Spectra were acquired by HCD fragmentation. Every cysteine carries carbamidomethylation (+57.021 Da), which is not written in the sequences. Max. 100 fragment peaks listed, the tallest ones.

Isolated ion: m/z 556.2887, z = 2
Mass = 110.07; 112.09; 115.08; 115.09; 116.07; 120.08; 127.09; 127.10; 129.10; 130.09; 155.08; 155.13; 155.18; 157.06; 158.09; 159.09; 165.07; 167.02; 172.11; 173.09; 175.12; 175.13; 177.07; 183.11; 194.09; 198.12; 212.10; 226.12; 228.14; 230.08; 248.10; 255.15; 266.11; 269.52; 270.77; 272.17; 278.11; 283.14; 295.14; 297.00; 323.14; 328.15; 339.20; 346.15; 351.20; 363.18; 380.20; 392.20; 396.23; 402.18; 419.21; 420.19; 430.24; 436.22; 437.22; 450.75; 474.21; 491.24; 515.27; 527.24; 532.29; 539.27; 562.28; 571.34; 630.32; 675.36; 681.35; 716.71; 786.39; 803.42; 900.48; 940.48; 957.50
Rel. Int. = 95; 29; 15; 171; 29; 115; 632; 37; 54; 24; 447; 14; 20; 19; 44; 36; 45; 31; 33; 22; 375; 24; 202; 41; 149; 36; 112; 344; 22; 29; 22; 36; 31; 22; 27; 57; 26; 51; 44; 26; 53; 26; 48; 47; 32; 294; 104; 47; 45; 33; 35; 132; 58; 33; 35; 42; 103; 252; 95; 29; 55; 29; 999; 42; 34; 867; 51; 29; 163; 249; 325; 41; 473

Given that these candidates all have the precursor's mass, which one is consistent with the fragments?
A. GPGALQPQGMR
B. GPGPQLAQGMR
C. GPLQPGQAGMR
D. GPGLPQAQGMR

B: GPGPQLAQGMR.

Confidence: very high, 99%
Assignments: R-NH3 immonium at 112.09, a2 at 127.09, b2 at 155.08, y1-NH3 at 158.09, y1 at 175.12, b3-H2O at 194.09, internal-PQ-CO at 198.12, b3 at 212.10, internal-PQ at 226.12, internal-GPQ at 283.14, internal-PQL at 339.20, y3-NH3 at 346.15, y3 at 363.18, internal-PGPQ at 380.20, internal-GPQL at 396.23, b5-H2O at 419.21, b5-NH3 at 420.19, b5 at 437.22, y8^2 at 450.75, y4-NH3 at 474.21, y4 at 491.24, b6-H2O at 532.29, y5 at 562.28, y6 at 675.36, y7-NH3 at 786.39, y7 at 803.42, y8 at 900.48, y9 at 957.50